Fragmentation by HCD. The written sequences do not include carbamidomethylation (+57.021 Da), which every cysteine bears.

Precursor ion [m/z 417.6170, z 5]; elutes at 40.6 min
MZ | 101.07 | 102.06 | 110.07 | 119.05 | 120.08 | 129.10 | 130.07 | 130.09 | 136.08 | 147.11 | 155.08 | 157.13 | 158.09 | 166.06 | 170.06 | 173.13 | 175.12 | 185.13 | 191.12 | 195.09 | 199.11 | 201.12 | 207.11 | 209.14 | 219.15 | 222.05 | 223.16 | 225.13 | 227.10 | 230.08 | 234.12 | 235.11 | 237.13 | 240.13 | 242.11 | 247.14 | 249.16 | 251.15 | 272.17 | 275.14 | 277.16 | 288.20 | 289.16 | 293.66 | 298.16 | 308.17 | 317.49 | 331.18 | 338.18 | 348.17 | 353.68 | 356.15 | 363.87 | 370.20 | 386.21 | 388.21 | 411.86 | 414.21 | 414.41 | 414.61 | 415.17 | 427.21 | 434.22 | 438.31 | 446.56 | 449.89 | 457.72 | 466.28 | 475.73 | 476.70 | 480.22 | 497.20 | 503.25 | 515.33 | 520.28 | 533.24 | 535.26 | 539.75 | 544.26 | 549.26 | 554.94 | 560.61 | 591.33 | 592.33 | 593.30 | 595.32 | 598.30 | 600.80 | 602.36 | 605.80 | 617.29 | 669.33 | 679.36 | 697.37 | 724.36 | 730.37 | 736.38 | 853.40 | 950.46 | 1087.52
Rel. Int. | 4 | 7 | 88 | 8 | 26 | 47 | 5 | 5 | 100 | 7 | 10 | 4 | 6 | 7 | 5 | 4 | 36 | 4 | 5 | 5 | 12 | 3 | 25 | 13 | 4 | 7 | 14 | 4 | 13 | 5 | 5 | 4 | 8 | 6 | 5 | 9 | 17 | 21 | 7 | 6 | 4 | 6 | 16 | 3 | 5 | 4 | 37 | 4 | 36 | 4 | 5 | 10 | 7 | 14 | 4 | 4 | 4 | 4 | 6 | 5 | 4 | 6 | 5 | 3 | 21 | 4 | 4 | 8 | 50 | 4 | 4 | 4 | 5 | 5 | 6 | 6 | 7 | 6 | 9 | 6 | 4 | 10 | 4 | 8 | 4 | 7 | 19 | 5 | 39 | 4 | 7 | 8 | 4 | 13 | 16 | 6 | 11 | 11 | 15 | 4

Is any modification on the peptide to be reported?
None to report.

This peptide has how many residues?
A total of 16 residues.

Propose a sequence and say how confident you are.
1) KYLDNIHLHPEEEKYR (99%)

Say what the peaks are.
175.12 y(1) +R; 338.18 y(2) +Y; 466.28 y(3) +K; 595.32 y(4) +E; 298.16 y(4)++; 724.36 y(5) +E; 853.40 y(6) +E; 427.21 y(6)++; 950.46 y(7) +P; 475.73 y(7)++; 317.49 y(7)+++; 1087.52 y(8) +H; 544.26 y(8)++; 600.80 y(9)++ +L; 669.33 y(10)++ +H; 446.56 y(10)+++; 560.61 y(13)+++ +DNI; 598.30 y(14)+++ +L; 520.28 b(4); 158.09 y(1)-NH3; 225.13 y(3)-NH3++; 289.16 y(4)-H2O++; 353.68 y(5)-H2O++; 535.26 y(8)-H2O++; 275.14 b(2)-NH3; 503.25 b(4)-NH3; 617.29 b(5)-NH3; 434.22 b(7)-NH3++; 414.21 precursor-NH3^5; 199.11 int PE-CO; 223.16 int IH-CO; 227.10 int PE; 230.08 int DN; 249.16 int YL-CO; 251.15 int IH; 277.16 int YL; 356.15 int PEE; 388.21 int HLH; 480.22 int DNIH; 102.06 Imm-E; 110.07 Imm-H; 136.08 Imm-Y; 414.41 precursor-NH3^5 isotope; 414.61 precursor-NH3^5 2nd isotope

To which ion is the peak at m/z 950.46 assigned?
The peak at m/z 950.46 is the ion y(7), which here means the last 7 residues (PEEEKYR), charge 1+.